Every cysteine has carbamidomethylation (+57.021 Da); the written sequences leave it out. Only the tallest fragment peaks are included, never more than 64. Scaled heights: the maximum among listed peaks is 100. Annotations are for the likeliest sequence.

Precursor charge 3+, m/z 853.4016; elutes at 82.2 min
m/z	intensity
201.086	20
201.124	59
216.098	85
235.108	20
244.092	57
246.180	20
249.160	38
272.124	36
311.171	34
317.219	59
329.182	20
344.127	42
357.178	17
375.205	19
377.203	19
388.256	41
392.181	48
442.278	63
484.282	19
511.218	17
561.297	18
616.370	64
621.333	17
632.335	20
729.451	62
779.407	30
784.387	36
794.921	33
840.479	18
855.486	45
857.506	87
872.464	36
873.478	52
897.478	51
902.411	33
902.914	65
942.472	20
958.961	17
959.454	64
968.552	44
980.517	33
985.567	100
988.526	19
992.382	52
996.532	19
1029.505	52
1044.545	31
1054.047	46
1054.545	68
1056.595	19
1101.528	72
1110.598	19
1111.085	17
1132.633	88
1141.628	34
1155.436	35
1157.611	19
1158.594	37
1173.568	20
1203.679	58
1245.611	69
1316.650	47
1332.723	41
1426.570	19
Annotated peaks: 246.18 [y2], 317.22 [y3], 388.26 [y4], 616.37 [y6], 729.45 [y7], 857.51 [y8], 985.57 [y9], 1132.63 [y10], 1203.68 [y11], 1332.72 [y12], 216.10 [b2], 992.38 [b9], 1155.44 [b10], 1426.57 [b13], 840.48 [y8-NH3], 968.55 [y9-NH3], 484.28 [y9-H2O²⁺], 272.12 [internal AEA], 344.13 [internal PMD], 357.18 [internal QLD]
Sequences that fit:
#1 TNPMDDGFNYAEAFQQLDLAAVK (confidence 0.99)
Elemental formula: C113H168N28O38S
Theoretical neutral mass: 2557.1795 Da
Precursor error: +1.4 ppm
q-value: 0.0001
From protein: Catalase-peroxidase (katG, P73911)
Protein positions: 70-92
Taxon: Synechocystis sp.
Neutral mass: 2557.183 Da
Order not fixed by the main ion series: T1-N2, P3-N9, D18-L19, V22-K23

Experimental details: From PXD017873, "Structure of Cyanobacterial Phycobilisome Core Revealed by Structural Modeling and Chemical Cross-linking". Taxon: Synechocystis sp. PCC 6803 substr. GT-S. The study aims to model the structure of the cyanobacterial phycobilisome core and its coupling to the photosystems. Isolated phycobilisome core preparations were cross-linked with an isotope-coded cross-linker, and the cross-links were identified by mass spectrometry. The cross-link restraints were combined with homology modeling. Recorded for this sample: treatment: BS3 chemical cross-linking. The protein sample was treated with trypsin for digestion. Instrument of acquisition: Q Exactive HF.